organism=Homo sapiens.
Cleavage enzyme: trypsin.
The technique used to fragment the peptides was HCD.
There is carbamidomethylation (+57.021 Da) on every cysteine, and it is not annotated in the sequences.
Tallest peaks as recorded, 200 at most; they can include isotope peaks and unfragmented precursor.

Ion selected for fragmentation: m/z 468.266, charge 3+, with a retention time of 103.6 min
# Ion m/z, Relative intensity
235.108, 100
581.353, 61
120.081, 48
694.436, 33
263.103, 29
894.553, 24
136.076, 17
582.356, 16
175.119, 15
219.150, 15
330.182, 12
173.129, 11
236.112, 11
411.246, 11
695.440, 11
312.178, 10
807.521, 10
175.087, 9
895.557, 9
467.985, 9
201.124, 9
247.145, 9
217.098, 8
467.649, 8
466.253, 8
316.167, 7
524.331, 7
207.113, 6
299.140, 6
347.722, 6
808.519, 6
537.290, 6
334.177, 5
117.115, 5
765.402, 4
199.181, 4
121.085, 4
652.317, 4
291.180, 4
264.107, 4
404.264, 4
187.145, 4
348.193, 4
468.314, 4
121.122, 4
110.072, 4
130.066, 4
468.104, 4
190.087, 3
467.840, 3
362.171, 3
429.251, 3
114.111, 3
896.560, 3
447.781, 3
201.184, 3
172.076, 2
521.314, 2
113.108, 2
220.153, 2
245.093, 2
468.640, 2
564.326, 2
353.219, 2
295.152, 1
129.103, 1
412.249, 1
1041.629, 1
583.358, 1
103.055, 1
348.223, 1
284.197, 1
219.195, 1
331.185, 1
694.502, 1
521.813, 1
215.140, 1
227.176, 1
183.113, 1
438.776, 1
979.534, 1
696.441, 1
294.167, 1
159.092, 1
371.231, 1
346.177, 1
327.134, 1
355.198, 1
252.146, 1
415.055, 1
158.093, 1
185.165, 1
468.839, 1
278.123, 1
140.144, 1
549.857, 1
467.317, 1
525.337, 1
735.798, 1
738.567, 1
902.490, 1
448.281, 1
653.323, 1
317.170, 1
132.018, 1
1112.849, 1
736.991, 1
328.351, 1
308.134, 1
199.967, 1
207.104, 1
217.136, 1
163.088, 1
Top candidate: DFVFSLLGLVHR 99%
PTMs: none
Matched intensity: 76%
Bond coverage: 10 of 11
Taxon: Homo sapiens
Observed mass: 1401.776 Da
Order not shown by the fragments: D1-F2
Fragment matches:
175.12 → y1+
312.18 → y2+
411.25 → y3+
524.33 → y4+
581.35 → y5+
291.18 → y5++
694.44 → y6+
347.72 → y6++
807.52 → y7+
404.26 → y7++
894.55 → y8+
447.78 → y8++
1041.63 → y9+
521.31 → y9++
263.10 → b2+
362.17 → b3+
158.09 → y1-NH3+
294.17 → y2-H2O+
295.15 → y2-NH3+
564.33 → y5-NH3+
438.78 → y8-H2O++
245.09 → b2-H2O+
235.11 → a2+
334.18 → a3+
173.13 → int(SL-CO)
183.11 → int(SL-H2O)
199.18 → int(LL-CO)
201.12 → int(SL)
219.15 → int(FV-CO)
227.18 → int(LL)
247.15 → int(FV)
284.20 → int(LLG)
330.18 → int(FSL-H2O)
348.19 → int(FSL)
371.23 → int(SLLG)
110.07 → immonium H
120.08 → immonium F
121.09 → immonium F iso1
220.15 → int(FV-CO) iso1
236.11 → a2+ iso1
264.11 → b2+ iso1
331.19 → int(FSL-H2O) iso1
348.22 → y6++ iso1
412.25 → y3+ iso1
448.28 → y8++ iso1
521.81 → y9++ iso1
525.34 → y4+ iso1
582.36 → y5+ iso1
583.36 → y5+ iso2
695.44 → y6+ iso1
696.44 → y6+ iso2
808.52 → y7+ iso1
895.56 → y8+ iso1
896.56 → y8+ iso2